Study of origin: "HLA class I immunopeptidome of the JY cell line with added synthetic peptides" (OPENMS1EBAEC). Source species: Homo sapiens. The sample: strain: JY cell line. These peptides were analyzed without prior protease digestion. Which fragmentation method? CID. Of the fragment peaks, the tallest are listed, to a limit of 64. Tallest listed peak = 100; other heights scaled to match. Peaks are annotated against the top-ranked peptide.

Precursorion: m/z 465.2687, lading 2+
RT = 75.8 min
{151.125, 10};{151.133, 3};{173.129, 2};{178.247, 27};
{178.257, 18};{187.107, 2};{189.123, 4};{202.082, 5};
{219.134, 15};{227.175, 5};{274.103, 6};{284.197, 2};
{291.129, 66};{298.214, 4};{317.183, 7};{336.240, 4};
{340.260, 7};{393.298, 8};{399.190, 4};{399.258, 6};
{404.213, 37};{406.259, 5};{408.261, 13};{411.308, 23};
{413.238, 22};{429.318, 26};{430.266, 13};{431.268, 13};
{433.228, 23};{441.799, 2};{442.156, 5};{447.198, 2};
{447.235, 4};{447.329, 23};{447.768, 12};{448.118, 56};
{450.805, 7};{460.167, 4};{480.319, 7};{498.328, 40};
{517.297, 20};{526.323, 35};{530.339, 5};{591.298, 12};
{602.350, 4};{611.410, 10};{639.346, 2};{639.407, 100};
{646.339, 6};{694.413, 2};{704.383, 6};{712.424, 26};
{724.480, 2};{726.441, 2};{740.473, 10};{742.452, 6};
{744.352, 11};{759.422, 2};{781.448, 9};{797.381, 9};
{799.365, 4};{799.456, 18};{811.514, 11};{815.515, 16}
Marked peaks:
291.129,y3
404.213,y4
517.297,y5
646.339,y6
759.422,y7
284.197,b3
413.238,b4
526.323,b5
639.407,b6
726.441,b7
274.103,y3-NH3
611.410,a6
Best match: GLIEIISNA
Match probability: 0.95
Theoretical neutral mass: 928.5229 Da; Precursor error: -0.1 ppm; Matched intensity: 35%; Bond coverage: 6 of 8; Taxon: Homo sapiens
Probable co-eluting peptide: LLIGTDVSL (2+), giving y2 219.134, b2 227.175, b3 340.260, y4 433.228, b5 498.328, y6 591.298, y7 704.383, b7 712.424, b8 799.456